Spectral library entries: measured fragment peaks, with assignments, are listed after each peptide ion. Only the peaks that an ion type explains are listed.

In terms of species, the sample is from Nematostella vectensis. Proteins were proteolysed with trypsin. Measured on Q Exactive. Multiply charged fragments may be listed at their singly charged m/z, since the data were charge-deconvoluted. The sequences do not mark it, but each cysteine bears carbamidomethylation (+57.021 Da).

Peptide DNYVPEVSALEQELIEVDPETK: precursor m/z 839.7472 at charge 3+
199.107   8 = PE-CO internal
202.082   7 = a2
212.067   7 = b2-H2O
213.051   5 = b2-NH3
227.103   24 = PE internal
230.077   96 = b2
248.160   18 = y2
326.171   19 = VPE internal
365.146   19 = a3
393.140   100 = b3
413.201   6 = PEVS internal
456.245   8 = y4-H2O
464.214   5 = a4
474.256   95 = y4
484.239   9 = PEVSA internal
492.209   23 = b4
589.284   28 = y5
597.324   12 = PEVSAL internal
688.352   22 = y6
799.381   8 = y7-H2O
817.392   56 = y7
930.476   42 = y8
1013.523   5 = y18^2
1043.557   20 = y9
1172.606   11 = y10
1283.633   7 = y11-NH3
1429.709   13 = y12
Assignment confidence: very high

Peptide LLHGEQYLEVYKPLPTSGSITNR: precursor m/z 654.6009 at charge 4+
251.150   19 = LH internal
292.165   25 = YK internal
339.240   12 = KPL internal
364.234   14 = b3
390.209   62 = y3
503.294   34 = y4
590.327   27 = y5
647.347   53 = y6
678.357   42 = b6
716.370   13 = y7-H2O
734.379   56 = y7
813.426   20 = a7
835.428   15 = y8
841.424   100 = b7
914.472   18 = y9-H2O
932.482   45 = y9
954.506   33 = b8
1083.548   56 = b9
1124.606   41 = y11-H2O
1142.619   66 = y11
1182.615   25 = b10
1270.718   11 = y12
1345.669   18 = b11
1433.766   14 = y13
1643.874   25 = y15-H2O
1661.884   32 = y15
Assignment confidence: very high